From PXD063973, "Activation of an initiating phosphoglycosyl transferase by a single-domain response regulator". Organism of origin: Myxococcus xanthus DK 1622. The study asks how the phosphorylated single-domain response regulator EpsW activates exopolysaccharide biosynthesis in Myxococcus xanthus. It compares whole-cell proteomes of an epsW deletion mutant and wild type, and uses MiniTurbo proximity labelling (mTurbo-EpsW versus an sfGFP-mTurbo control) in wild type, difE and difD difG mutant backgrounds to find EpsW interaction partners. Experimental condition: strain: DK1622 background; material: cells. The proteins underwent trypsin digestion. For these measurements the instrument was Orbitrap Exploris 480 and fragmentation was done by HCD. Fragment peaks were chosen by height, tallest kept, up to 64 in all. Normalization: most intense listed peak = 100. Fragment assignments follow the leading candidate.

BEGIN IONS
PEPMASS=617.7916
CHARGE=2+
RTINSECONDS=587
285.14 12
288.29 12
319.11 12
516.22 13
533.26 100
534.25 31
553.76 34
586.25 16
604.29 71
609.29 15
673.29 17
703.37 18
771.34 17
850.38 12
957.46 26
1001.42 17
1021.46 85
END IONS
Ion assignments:
533.26 y5
604.29 y6
703.37 y7
850.38 y8
1021.46 y10
1001.42 b10
516.22 y5-NH3
957.46 y10-CH4SO
Top candidate: NVGNM[+15.9949]VAPSDSK
ID confidence: 0.99
Modifications: oxidation on M5
Formula: C49H83N15O20S
Precursor mass error: +2.2 ppm
Share of listed intensity explained: 67%
Backbone bonds with an ion: 6 of 11
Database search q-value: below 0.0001
Protein match: carbonic anhydrase (cynT, Q1D328)
Location: 62-73
Precursor neutral mass: 1233.569 Da
Stretches of unproven order: N1-V2, G3-N4, P8-D10, S11-K12